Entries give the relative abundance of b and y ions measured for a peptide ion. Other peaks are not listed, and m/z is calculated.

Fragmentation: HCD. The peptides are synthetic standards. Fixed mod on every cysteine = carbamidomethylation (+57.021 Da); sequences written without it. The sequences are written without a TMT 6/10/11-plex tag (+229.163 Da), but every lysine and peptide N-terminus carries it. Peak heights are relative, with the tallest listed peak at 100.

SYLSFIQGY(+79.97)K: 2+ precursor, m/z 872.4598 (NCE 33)
317.202 66 b1
376.276 70 y1
480.266 79 b2
593.350 94 b3
619.305 19 y2
676.327 100 y3
680.382 65 b4
804.385 10 y4
827.450 76 b5
917.469 46 y5
940.534 60 b6
1064.538 28 y6
1068.593 40 b7
1125.614 9 b8
1151.570 56 y7
1264.654 20 y8
1368.644 8 b9
1427.717 13 y9

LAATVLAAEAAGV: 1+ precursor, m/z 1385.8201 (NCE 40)
175.108 1 y2
343.254 54 b1
414.291 70 b2
485.328 73 b3
586.376 100 b4
685.445 44 b5
798.529 28 b6
869.566 14 b7
940.603 5 b8
1069.646 2 b9

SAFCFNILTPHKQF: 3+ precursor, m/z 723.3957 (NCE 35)
294.145 2 y2
317.202 5 b1
388.239 12 b2
394.734 24 y4^2
443.261 40 y5^2
493.785 4 y6^2
535.308 32 b3
651.403 44 y3
695.338 65 b4
788.462 33 y4
842.407 30 b5
885.514 96 y5
956.450 100 b6
986.562 24 y6
1069.534 33 b7
1099.646 15 y7
1182.618 10 b8
1212.730 2 y8
1283.666 6 b9
1326.773 1 y9

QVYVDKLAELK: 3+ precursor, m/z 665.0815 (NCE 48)
358.229 100 b1
376.276 38 y1
457.297 43 b2
489.360 19 y2
580.394 7 y6^2
596.361 5 b6^2
618.402 9 y3
620.361 30 b3
652.903 2 b7^2
688.421 3 b8^2
689.440 13 y4
719.429 12 b4
752.942 2 b9^2
802.524 6 y5
834.456 23 b5

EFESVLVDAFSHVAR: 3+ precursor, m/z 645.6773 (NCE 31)
175.119 4 y1
241.645 5 y4^2
246.156 6 y2
285.161 7 y5^2
345.224 6 y3
358.696 7 y6^2
359.213 2 b1
394.214 14 y7^2
451.728 14 y8^2
482.283 13 y4
501.262 17 y9^2
506.281 2 b2
557.804 8 y10^2
569.315 31 y5
607.338 2 y11^2
635.324 9 b3
716.384 37 y6
722.356 43 b4
787.421 31 y7
795.904 2 b12^2
821.424 100 b5
845.438 2 b13^2
880.956 3 b14^2
902.448 89 y8
934.508 58 b6
1001.516 41 y9
1033.577 5 b7
1114.600 14 y10
1148.604 10 b8
1219.641 6 b9
1366.709 1 b10
1453.741 1 b11

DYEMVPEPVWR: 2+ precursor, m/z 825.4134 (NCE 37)
175.119 53 y1
345.197 56 b1
361.198 11 y2
460.267 2 y3
508.260 18 b2
557.319 90 y4
637.303 86 b3
768.344 100 b4
783.415 40 y6
867.412 77 b5
882.483 12 y7
964.465 4 b6
1013.524 22 y8
1093.507 27 b7
1142.566 13 y9
1289.629 3 b9
1305.630 36 y10

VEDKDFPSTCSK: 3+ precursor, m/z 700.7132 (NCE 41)
329.239 17 b1
376.276 30 y1
458.281 12 b2
463.308 17 y2
523.300 100 b5^2
573.308 35 b3
596.834 16 b6^2
623.338 17 y3
724.386 15 y4
764.416 6 y9^2
811.418 13 y5
886.451 4 y11^2
908.471 37 y6
1045.593 17 b5
1055.539 28 y7
1170.566 4 y8

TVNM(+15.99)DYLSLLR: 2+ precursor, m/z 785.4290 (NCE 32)
175.119 65 y1
288.203 6 y2
331.218 36 b1
401.287 5 y3
430.286 23 b2
488.319 8 y4
544.329 15 b3
691.365 4 b4
764.466 100 y6
806.392 34 b5
879.493 14 y7
969.455 11 b6
1082.539 7 b7
1140.572 7 y9
1169.571 9 b8
1239.640 6 y10
1282.655 6 b9
1395.739 8 b10

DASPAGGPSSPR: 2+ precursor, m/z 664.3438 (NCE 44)
175.119 24 y1
272.172 40 y2
300.659 8 y6^2
345.197 100 b1
359.204 10 y3
413.214 1 y9^2
416.234 52 b2
446.236 2 y4
503.266 75 b3
543.289 10 y5
600.310 12 y6
657.331 14 y7
671.356 25 b5
728.369 36 y8
785.399 55 b7
825.421 43 y9
882.452 4 b8
912.453 16 y10
969.484 5 b9
983.490 63 y11
1056.516 3 b10
1153.569 4 b11

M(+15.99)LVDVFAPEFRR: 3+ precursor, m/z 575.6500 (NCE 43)
175.119 85 y1
239.648 29 y3^2
331.220 3 y2
352.696 76 y5^2
377.206 18 b1
388.214 30 y6^2
461.748 15 y7^2
478.288 16 y3
490.290 20 b2
511.283 72 y8^2
568.796 3 y9^2
589.358 8 b3
607.331 5 y4
618.330 9 y10^2
674.872 8 y11^2
704.384 100 y5
775.421 15 y6
803.453 16 b5
922.489 9 y7
950.522 2 b6
1021.558 2 y8
1136.585 2 y9

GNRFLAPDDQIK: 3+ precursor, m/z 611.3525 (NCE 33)
279.172 6 b3^2
287.192 1 b1
352.706 3 b4^2
376.276 41 y1
401.235 3 b2
409.248 7 b5^2
444.766 17 b6^2
472.766 17 y6^2
489.360 17 y2
493.293 4 b7^2
550.806 59 b8^2
557.336 1 b3
608.320 100 b9^2
617.418 63 y3
672.349 13 b10^2
728.891 3 b11^2
732.445 33 y4
817.488 4 b5
847.472 6 y5
888.525 7 b6
944.525 17 y6
1015.562 4 y7
1215.632 3 b9

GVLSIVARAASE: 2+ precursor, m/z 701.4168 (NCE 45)
148.060 19 y1
235.092 22 y2
287.192 60 b1
386.260 52 b2
499.344 45 b3
586.376 100 b4
604.305 10 y6
699.460 65 b5
703.373 13 y7
798.529 21 b6
816.457 9 y8
869.566 12 b7
903.489 11 y9
1016.573 10 y10

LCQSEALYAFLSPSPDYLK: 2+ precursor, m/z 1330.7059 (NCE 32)
343.254 22 b1
376.276 50 y1
489.360 19 y2
503.285 10 b2
631.344 22 b3
652.423 90 y3
718.376 15 b4
847.418 43 b5
864.503 63 y5
918.455 52 b6
1031.539 60 b7
1048.588 100 y7
1135.620 70 y8
1194.603 39 b8
1248.704 34 y9
1265.640 53 b9
1395.772 18 y10
1412.708 28 b10
1525.792 24 b11
1612.824 19 b12